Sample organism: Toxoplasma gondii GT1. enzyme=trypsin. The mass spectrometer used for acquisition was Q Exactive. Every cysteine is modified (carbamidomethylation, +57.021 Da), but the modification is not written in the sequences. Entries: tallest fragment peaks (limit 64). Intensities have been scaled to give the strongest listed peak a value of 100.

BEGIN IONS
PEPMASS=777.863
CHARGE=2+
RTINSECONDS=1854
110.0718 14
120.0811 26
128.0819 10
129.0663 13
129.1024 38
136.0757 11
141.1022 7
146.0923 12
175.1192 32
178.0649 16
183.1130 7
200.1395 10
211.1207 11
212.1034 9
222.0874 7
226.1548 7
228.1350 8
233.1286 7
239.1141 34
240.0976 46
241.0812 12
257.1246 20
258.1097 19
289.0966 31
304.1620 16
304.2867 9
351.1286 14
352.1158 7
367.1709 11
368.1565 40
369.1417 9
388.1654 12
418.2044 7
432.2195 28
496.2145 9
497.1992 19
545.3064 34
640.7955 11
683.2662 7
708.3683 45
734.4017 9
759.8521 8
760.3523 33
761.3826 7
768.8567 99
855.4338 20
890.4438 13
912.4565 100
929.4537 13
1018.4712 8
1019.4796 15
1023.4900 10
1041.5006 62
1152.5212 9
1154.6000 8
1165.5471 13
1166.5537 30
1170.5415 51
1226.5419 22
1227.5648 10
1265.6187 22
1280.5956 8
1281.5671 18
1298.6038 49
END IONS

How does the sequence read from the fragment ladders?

With a charge of 2+, the precursor at m/z 777.863 amounts to 1553.711 Da as a neutral molecule.

Series: y; read from: C-terminus; start: water plus a proton (19.018):
y1 175.1192: +156.1014 = R
y2 304.1620: +129.0428 = E
y3 432.2195: +128.0575 = Q
y4 545.3064: +113.0869 = L/I
y5 708.3683: +163.0619 = Y
y6 855.4338: +147.0655 = F
y7 912.4565: +57.0227 = G
y8 1041.5006: +129.0441 = E
y9 1170.5415: +129.0409 = E
y10 1298.6038: +128.0623 = Q
Gap from the last y ion to MH+: 256.11 = a gap consistent with Q + Q

That gives [gap 256.11]QEEGFYLQER; these steps do not settle the rest. L = Leu or Ile.

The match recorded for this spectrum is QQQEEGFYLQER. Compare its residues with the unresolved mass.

256.11 = QQ (calculated 256.117)
Calculated mass 1553.711 Da; observed 1553.711 Da.

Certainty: very strong
Ion assignments: F immonium 120.0811, Y immonium 136.0757, y(1) 175.1192, b(2)-H2O 239.1141, b(2)-NH3 240.0976, b(2) 257.1246, int QE 258.1097, y(2) 304.1620, b(3)-H2O 367.1709, b(3)-NH3 368.1565, y(3) 432.2195, b(4)-H2O 496.2145, b(4)-NH3 497.1992, y(4) 545.3064, y(10)-H2O^2 640.7955, b(6)-NH3 683.2662, y(5) 708.3683, p-H2O^2 768.8567, y(6) 855.4338, y(7) 912.4565, y(8)-H2O 1023.4900, y(8) 1041.5006, y(9) 1170.5415, y(10)-H2O 1280.5956, y(10)-NH3 1281.5671, y(10) 1298.6038